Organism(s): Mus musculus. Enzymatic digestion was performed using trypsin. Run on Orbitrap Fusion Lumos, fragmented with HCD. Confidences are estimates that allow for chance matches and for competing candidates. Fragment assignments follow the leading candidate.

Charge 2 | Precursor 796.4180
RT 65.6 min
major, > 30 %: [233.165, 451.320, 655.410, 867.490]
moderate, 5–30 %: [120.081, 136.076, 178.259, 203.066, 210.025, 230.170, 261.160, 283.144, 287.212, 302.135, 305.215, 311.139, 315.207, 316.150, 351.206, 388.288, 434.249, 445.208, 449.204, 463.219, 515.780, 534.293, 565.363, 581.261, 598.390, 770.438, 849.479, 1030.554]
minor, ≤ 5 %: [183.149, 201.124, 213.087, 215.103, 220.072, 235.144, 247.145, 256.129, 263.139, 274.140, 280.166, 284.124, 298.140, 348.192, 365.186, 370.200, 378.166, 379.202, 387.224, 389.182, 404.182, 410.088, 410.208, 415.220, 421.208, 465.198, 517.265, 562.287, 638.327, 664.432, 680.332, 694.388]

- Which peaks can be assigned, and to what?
  y1: 451.320
y2: 598.390
y3: 655.410
y4: 770.438
y5: 867.490
y5++: 434.249
y6: 1030.554
y6++: 515.780
b2: 261.160
b3: 348.192
b4: 463.219
b5: 562.287
y5-H2O: 849.479
b4-H2O: 445.208
a2: 233.165
a5: 534.293
int. LS: 201.124
int. SD: 203.066
int. PD: 213.087
int. DV: 215.103
int. VY-CO: 235.144
int. VY: 263.139
int. SDV-H2O: 284.124
int. LSD-H2O: 298.140
int. SDV: 302.135
int. LSD: 316.150
int. DVY: 378.166
int. LSDV: 415.220
int. SDVY: 465.198
imm F: 120.081
imm Y: 136.076
intact tag: 305.215

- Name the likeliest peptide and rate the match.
  FLSDVYPDGFK[+304.2071]
Certainty: 0.99